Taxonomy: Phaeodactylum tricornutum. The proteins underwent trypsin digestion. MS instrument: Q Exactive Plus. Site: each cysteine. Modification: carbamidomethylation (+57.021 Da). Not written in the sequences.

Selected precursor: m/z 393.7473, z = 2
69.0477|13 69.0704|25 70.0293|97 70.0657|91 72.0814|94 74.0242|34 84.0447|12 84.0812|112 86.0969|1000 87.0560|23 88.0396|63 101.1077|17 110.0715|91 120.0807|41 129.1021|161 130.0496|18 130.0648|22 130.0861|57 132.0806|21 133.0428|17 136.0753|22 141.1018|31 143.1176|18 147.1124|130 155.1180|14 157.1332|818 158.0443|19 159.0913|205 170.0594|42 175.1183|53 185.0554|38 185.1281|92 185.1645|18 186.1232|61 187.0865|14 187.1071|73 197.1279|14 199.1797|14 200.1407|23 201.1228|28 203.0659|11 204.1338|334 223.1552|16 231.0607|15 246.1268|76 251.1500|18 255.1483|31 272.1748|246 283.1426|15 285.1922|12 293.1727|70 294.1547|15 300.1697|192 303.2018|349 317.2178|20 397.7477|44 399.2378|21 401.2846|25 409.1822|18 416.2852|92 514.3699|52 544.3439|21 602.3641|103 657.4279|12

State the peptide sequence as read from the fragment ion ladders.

For precursor m/z 393.7473 and charge 2+: neutral mass 785.480 Da.

Start at 19.018 (water plus a proton) and follow the y series from the C-terminus:
y1 147.1124: +128.0946 = K
y2 204.1338: +57.0214 = G
y3 303.2018: +99.0680 = V
y4 416.2852: +113.0834 = L/I
y5 602.3641: +186.0789 = W
Gap from the last y ion to MH+: 184.12 = a gap that could be A + L/I

Combined: <184.12>WLVGK. These steps give only the mass of each gap. Read L as L or I.

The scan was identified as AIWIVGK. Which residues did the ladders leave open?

AI accounts for the 184.12 gap (calc. 184.121).
Peptide mass: 785.480 Da (calculated).

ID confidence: 0.99
Interpreted peaks:
imm. V	72.0814
imm. K-NH3	84.0812
imm. L/I	86.0969
imm. K	101.1077
y_1-H2O	129.1021
y_1-NH3	130.0861
y_1	147.1124
a_2	157.1332
imm. W	159.0913
b_2	185.1281
y_2-H2O	186.1232
y_2-NH3	187.1071
y_2	204.1338
internal-IW-CO	272.1748
y_3-H2O	285.1922
y_5-NH3++	293.1727
internal-IW	300.1697
y_3	303.2018
internal-WIV	399.2378
y_4	416.2852
y_5	602.3641